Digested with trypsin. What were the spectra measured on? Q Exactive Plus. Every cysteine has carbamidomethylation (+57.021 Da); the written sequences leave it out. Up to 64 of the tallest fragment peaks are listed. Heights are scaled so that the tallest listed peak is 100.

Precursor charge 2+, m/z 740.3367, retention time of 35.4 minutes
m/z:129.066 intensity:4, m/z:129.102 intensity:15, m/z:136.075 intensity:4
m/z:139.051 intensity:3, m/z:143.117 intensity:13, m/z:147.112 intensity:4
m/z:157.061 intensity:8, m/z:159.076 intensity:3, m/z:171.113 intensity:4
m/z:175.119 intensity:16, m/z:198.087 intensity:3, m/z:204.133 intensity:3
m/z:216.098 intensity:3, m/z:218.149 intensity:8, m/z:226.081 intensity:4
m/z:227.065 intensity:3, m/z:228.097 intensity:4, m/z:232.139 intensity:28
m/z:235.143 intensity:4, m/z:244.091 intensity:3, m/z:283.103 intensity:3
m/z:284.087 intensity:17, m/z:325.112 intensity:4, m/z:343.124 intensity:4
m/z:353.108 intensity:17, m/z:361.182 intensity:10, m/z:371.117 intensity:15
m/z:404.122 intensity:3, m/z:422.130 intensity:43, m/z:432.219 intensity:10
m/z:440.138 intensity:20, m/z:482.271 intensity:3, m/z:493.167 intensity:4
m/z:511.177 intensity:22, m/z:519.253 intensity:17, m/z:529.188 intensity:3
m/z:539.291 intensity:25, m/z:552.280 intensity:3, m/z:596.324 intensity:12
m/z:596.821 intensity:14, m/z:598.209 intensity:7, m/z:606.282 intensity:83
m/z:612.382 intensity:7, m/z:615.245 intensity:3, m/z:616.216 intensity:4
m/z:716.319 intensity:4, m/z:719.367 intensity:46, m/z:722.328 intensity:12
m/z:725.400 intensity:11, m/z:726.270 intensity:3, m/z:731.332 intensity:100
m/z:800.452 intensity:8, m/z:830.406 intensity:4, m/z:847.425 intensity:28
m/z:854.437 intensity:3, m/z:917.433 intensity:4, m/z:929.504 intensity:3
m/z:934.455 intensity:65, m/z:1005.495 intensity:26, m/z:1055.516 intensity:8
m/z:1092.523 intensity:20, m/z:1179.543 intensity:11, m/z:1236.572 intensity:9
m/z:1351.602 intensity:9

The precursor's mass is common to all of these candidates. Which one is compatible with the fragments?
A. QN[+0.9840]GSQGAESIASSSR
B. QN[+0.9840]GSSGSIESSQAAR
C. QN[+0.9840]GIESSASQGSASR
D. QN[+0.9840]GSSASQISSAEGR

D fits best.

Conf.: secure
Marked peaks: {"y1": 175.119, "y2": 232.139, "y3": 361.182, "y4": 432.219, "y5": 519.253, "y6": 606.282, "y7": 719.367, "y8": 847.425, "y9": 934.455, "y10": 1005.495, "y11": 1092.523, "y13": 1236.572, "y14": 1351.602, "b2": 244.091, "y9-17": 917.433, "b2-18": 226.081, "b2-17": 227.065, "b3-18": 283.103, "b3-17": 284.087, "b4-17": 371.117, "b6-17": 529.188, "b7-17": 616.216, "a2": 216.098, "prec-18(2+)": 731.332, "int(SA)": 159.076}